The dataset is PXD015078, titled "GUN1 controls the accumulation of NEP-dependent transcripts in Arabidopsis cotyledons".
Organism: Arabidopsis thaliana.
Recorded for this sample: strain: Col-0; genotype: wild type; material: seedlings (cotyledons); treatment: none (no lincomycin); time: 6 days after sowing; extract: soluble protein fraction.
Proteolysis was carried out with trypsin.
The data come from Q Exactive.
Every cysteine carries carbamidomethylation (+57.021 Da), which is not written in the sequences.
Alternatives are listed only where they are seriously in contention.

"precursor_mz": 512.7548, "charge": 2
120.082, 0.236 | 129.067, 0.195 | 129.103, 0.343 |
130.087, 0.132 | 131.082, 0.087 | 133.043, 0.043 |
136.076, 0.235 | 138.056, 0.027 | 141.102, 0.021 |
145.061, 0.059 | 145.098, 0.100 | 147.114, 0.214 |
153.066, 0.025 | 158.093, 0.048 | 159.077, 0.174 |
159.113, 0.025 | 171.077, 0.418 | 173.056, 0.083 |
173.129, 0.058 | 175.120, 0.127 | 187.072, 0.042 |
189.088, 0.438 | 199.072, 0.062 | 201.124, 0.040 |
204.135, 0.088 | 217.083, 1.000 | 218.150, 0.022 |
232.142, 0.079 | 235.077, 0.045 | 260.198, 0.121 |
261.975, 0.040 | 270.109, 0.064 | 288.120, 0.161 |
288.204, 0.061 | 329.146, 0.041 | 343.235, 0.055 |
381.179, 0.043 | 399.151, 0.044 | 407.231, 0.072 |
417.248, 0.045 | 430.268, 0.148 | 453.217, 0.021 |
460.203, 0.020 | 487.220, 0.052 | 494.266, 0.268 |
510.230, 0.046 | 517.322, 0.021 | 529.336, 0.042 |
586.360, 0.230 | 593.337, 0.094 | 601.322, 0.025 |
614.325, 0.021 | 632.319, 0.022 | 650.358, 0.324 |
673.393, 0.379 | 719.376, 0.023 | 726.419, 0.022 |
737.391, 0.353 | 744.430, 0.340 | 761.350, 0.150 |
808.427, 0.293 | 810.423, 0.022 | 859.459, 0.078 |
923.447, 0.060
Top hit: TDASGVSM(+15.99)LK
P(correct): 0.99
Chemical formula: C41H73N11O17S | Theoretical neutral mass: 1023.4907 Da | Share of listed intensity explained: 69% | Backbone bonds with an ion: 9 of 9 | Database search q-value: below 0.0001 | Source protein: Nucleic acid-binding, OB-fold-like protein (F24G16.250, Q9M1X8) | Position in protein: 242-251 | Residues the ladder does not order: none
Peaks accounted for: [(217.083, "b2"), (189.088, "a2"), (673.393, "y7-CH4SO"), (737.391, "y7"), (129.103, "y1-H2O"), (744.430, "y8-CH4SO"), (650.358, "y6"), (808.427, "y8"), (494.266, "y4"), (586.360, "y6-CH4SO"), (147.114, "y1"), (159.077, "int(AS)"), (288.120, "b3"), (430.268, "y4-CH4SO"), (130.087, "y1-NH3"), (260.198, "y2"), (593.337, "y5"), (131.082, "int(AS-CO)"), (859.459, "y9-CH4SO"), (407.231, "y3"), (270.109, "b3-H2O"), (199.072, "b2-H2O"), (923.447, "y9"), (145.061, "int(SG)"), (343.235, "y3-CH4SO"), (235.077, "int(SM(+15.99))"), (187.072, "int(DA)"), (529.336, "y5-CH4SO"), (719.376, "y7-H2O")]